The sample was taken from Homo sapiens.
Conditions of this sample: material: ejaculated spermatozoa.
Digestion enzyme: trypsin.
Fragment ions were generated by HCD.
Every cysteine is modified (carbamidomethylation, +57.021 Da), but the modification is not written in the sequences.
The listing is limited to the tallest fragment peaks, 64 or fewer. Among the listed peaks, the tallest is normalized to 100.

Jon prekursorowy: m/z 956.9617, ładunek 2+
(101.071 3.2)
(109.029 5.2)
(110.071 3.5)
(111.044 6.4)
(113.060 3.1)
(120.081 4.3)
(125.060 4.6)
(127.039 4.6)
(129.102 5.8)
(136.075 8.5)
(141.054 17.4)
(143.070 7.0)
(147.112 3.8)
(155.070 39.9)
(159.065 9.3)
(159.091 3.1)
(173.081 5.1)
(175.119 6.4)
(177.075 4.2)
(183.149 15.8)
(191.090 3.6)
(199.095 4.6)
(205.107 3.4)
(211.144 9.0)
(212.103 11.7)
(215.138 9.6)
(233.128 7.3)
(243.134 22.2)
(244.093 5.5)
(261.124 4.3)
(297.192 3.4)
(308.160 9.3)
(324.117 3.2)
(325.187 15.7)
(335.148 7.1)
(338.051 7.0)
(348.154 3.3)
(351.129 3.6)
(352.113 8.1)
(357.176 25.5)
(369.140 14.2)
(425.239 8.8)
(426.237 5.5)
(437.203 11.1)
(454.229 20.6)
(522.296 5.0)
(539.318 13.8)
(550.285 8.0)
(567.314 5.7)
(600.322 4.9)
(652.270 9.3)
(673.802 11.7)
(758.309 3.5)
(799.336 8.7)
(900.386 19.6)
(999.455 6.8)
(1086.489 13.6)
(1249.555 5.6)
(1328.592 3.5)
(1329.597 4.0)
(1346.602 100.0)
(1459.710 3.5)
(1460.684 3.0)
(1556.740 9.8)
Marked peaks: 1346.60: y11 | 357.18: b3 | 243.13: b2 | 454.23: b4 | 900.39: y7 | 183.15: PL-CO internal | 325.19: NPL internal | 539.32: a5 | 1086.49: y9 | 673.80: y11^2 | 212.10: NP internal | 437.20: b4-NH3 | 1556.74: y13 | 215.14: a2 | 652.27: y5 | 211.14: PL internal | 799.34: y6 | 136.08: imm(Y) | 550.29: b5-NH3 | 233.13: PY-CO internal | 335.15: y2 | 999.46: y8 | 175.12: y1 | 567.31: b5 | 1249.56: y10 | 426.24: a4 | 244.09: EN internal | 120.08: imm(F) | 261.12: PY internal | 1329.60: y11-H2O isotope | 1328.59: y11-H2O | 348.15: PYS internal
Assignment: LENPLPYSVTFSTECR
Probability correct: 99%
Monoisotopic mass: 1911.9037 Da
Mass error: +2.7 ppm
Matched intensity: 66%
Neutral mass: 1911.909 Da
Residues the ladder does not order: L1-E2, S12-E14